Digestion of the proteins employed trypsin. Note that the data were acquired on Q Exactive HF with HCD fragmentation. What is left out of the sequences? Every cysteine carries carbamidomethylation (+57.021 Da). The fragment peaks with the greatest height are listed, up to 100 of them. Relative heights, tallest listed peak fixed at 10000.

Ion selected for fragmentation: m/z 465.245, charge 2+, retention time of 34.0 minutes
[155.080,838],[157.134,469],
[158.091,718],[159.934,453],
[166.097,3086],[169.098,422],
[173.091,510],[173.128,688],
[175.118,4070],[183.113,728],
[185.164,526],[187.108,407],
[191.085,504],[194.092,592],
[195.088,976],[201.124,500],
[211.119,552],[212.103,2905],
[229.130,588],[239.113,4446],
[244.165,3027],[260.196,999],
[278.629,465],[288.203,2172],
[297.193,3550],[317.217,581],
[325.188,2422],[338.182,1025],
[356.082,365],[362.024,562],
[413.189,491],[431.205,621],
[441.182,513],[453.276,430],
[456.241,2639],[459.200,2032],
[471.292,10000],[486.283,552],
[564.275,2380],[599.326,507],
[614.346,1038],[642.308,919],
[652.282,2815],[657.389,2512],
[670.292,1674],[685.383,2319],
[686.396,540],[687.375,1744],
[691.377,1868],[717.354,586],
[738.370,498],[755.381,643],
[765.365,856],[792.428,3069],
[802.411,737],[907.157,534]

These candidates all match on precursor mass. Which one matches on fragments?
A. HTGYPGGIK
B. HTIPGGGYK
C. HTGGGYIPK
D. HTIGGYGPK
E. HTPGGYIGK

It's A: HTGYPGGIK. b and y ions that find a matching peak: 9 for A, 3 for B, 4 for C, 4 for D and 4 for E.

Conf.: near certain, 99%
Assignments:
a2	211.119
int. PGG	212.103
b2	239.113
y2	260.196
b5++	278.629
y3	317.217
int. PGGI	325.188
a4	431.205
b4-H2O	441.182
p-H2O++	456.241
b4	459.200
y5	471.292
b7-H2O	652.282
b7	670.292
y7	691.377
b8-H2O	765.365
y8	792.428